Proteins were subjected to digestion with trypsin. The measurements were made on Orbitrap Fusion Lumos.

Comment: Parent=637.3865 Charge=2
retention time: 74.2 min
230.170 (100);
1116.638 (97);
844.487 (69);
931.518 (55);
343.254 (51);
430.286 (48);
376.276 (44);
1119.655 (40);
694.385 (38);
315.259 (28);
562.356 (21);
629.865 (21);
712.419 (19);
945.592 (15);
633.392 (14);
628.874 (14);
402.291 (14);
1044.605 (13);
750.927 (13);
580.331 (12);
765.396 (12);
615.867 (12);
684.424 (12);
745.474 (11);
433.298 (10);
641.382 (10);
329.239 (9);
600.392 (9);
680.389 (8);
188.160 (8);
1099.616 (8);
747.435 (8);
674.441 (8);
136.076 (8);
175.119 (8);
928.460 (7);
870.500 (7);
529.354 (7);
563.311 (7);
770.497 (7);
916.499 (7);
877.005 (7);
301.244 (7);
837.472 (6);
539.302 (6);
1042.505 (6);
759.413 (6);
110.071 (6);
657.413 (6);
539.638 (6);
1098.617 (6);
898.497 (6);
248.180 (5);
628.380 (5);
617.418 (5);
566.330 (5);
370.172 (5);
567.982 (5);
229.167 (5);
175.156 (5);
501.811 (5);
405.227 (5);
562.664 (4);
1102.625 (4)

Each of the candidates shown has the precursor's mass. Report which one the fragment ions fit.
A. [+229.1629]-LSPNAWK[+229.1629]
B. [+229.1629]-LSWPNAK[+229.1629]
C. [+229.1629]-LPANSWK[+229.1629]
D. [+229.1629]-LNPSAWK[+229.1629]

Option A: [+229.1629]-LSPNAWK[+229.1629]. b and y ion matches: 11 for A, 6 for B, 6 for C and 8 for D.

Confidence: confident
Fragment ions: whole tag = 230.170, a1 = 315.259, b1 = 343.254, internal SPNA = 370.172, y1 = 376.276, a2 = 402.291, b2 = 430.286, y2 = 562.356, p-H2O(2+) = 628.380, p-NH3(2+) = 628.874, y3 = 633.392, b4 = 641.382, a5 = 684.424, b5 = 712.419, y4 = 747.435, y5 = 844.487, a6 = 870.500, b6 = 898.497, y6 = 931.518